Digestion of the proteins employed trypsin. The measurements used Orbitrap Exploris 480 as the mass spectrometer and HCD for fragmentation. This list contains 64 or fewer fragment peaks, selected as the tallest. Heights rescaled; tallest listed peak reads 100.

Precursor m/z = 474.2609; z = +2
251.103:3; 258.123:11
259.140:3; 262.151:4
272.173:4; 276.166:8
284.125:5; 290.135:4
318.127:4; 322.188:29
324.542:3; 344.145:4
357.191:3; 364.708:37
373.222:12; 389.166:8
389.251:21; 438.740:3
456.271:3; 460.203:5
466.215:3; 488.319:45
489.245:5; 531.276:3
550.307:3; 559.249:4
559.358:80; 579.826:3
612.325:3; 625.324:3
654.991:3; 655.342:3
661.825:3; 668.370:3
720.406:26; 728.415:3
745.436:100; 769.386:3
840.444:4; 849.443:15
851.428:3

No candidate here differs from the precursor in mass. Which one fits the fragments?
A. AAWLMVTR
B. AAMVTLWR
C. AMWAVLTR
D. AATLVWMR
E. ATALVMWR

Option C, AMWAVLTR. Count of matched b and y ions: 2 for A, 1 for B, 9 for C, 1 for D and 1 for E.

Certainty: 99%
Ion assignments:
mz,ion
276.17,y2+ +TR
389.25,y3+ +L
488.32,y4+ +V
559.36,y5+ +A
745.44,y6+ +W
373.22,y6++
438.74,y7++ +M
389.17,b3+ +AMW
460.20,b4+ +A
259.14,y2-NH3+
728.42,y6-NH3+
364.71,y6-NH3++
258.12,int. WA
290.14,int. MW-CO
318.13,int. MW
357.19,int. WAV